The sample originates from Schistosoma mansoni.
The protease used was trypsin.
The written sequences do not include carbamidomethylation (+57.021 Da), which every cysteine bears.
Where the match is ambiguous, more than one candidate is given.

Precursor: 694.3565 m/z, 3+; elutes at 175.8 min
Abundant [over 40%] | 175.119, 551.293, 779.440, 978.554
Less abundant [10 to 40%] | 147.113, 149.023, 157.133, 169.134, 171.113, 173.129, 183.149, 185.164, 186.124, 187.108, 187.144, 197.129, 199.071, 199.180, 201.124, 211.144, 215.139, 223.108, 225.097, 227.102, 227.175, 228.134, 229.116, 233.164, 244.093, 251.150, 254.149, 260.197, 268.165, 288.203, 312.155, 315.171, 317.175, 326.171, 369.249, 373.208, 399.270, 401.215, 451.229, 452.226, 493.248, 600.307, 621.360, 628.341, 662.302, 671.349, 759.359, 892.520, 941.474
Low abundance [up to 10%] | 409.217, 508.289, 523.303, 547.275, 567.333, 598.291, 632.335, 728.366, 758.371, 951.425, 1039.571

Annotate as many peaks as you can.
{"y1": 175.119, "y3": 409.217, "y4": 508.289, "y5": 621.360, "y7": 779.440, "y8": 892.520, "y10++": 600.307, "b2": 225.097, "b4": 452.226, "b5": 551.293}

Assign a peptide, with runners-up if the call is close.
1) SHINVPFSCFIGTLVYAR (confidence 99%)

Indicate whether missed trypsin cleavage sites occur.
There are none.

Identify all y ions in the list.
y1, y3, y4, y5, y7, y8 and y10.

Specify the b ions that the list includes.
b2, b4 and b5.

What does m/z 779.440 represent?
m/z 779.440 is due to y7, that is, the last 7 residues (GTLVYAR), charge 1+.